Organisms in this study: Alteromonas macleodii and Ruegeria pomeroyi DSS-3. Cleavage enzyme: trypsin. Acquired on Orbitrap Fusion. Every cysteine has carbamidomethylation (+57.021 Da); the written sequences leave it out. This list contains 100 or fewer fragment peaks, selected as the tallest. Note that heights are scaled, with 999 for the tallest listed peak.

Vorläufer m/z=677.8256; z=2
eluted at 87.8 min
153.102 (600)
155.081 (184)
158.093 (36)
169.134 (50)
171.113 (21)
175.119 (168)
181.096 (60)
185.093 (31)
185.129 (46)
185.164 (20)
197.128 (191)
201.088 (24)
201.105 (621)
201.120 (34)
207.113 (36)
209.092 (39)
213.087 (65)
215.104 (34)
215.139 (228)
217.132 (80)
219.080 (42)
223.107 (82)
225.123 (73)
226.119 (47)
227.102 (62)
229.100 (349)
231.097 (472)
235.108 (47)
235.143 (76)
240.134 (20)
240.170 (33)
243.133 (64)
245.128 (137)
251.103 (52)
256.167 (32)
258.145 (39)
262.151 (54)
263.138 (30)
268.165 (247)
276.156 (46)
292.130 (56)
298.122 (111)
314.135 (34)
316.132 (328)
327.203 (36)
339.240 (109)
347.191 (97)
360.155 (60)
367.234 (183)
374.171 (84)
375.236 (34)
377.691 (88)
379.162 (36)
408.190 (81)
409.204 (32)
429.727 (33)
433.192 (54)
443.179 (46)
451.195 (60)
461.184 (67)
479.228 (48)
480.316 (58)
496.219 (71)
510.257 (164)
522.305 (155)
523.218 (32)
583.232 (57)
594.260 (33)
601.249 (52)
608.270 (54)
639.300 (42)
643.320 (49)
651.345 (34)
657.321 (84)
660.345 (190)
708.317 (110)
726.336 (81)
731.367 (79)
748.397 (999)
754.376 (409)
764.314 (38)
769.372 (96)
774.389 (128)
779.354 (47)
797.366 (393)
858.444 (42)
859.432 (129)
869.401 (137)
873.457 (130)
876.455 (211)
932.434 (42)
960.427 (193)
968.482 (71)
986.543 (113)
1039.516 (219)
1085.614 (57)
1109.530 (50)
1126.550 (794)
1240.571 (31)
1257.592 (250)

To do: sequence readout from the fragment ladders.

The precursor has m/z 677.8256 and charge 2+, which gives a neutral mass of 1353.637 Da.

y-ion series, C-terminus onward, starting at 19.018 (water plus a proton):
y1 175.119: +156.101 = R
y2 262.151: +87.032 = S
y3 375.236: +113.085 = L/I
y4 522.305: +147.069 = F
y5 651.345: +129.040 = E
y6 748.397: +97.052 = P
y7 876.455: +128.058 = Q
y8 1039.516: +163.061 = Y
y9 1126.550: +87.034 = S
y10 1257.592: +131.042 = M
Interval from the last y ion to the full peptide (MH+): 97.05 = P

b ions in order from the N-terminus, measured from a proton (1.007):
b2 229.100: +228.093 = a gap, perhaps D + L/I, or E + V, or M + P, or N + N
b3 316.132: +87.032 = S

It matches PMSYQPEFLSR, which is 1353.639 Da by calculation. The mass differences alone cannot distinguish L from I.

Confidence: confident
Annotation: [(175.119, "y1+"), (262.151, "y2+"), (375.236, "y3+"), (522.305, "y4+"), (651.345, "y5+"), (748.397, "y6+"), (876.455, "y7+"), (1039.516, "y8+"), (1126.550, "y9+"), (1257.592, "y10+"), (229.100, "b2+"), (316.132, "b3+"), (158.093, "y1-NH3+"), (731.367, "y6-NH3+"), (858.444, "y7-H2O+"), (859.432, "y7-NH3+"), (429.727, "y7-H2O++"), (1109.530, "y9-NH3+"), (1240.571, "y10-NH3+"), (298.122, "b3-H2O+"), (461.184, "b4-H2O+"), (201.105, "a2+"), (209.092, "PE-H2O internal"), (219.080, "MS internal"), (223.107, "SY-CO internal"), (226.119, "QP internal"), (227.102, "PE internal"), (251.103, "SY internal"), (292.130, "YQ internal"), (374.171, "PEF internal"), (379.162, "SYQ internal")]